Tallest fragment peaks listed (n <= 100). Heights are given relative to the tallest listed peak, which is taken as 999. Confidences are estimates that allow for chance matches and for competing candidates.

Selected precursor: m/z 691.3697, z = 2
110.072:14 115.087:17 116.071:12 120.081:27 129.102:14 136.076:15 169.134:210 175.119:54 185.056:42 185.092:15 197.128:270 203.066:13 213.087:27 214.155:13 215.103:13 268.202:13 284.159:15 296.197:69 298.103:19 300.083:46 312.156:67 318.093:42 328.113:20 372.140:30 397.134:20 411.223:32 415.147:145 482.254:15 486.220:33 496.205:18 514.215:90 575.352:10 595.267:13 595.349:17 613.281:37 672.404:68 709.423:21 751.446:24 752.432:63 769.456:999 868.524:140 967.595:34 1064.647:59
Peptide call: DSDPVVPPSSLIR, probability 99%
PTMs: none
Precursor mass error: -0.0 ppm
Backbone bonds with an ion: 8 of 12
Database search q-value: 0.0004
Order not shown by the fragments: D1-S2, S9-I12
Interpreted peaks: 175.119 [y1]; 575.352 [y5]; 672.404 [y6]; 769.456 [y7]; 868.524 [y8]; 967.595 [y9]; 1064.647 [y10]; 203.066 [b2]; 318.093 [b3]; 415.147 [b4]; 514.215 [b5]; 613.281 [b6]; 751.446 [y7-H2O]; 752.432 [y7-NH3]; 185.056 [b2-H2O]; 300.083 [b3-H2O]; 397.134 [b4-H2O]; 496.205 [b5-H2O]; 595.267 [b6-H2O]; 486.220 [a5]; 169.134 [int. PV-CO]; 185.092 [int. PS]; 197.128 [int. PV]; 213.087 [int. DP]; 296.197 [int. PVV]; 312.156 [int. DPV]; 411.223 [int. DPVV]; 595.349 [int. PPSSLI]

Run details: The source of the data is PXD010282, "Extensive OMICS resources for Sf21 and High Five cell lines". Organisms in this study: Spodoptera frugiperda and Trichoplusia ni. Sample conditions: strain: Sf21; material: cells; extract: tryptic peptides, high pH reversed-phase prefractionated; method: MaxQuant Andromeda peak list, HCD FTMS. The protease used was trypsin. Peaks come from MaxQuant's processed lists, in which most multiply charged fragments are given as 1+.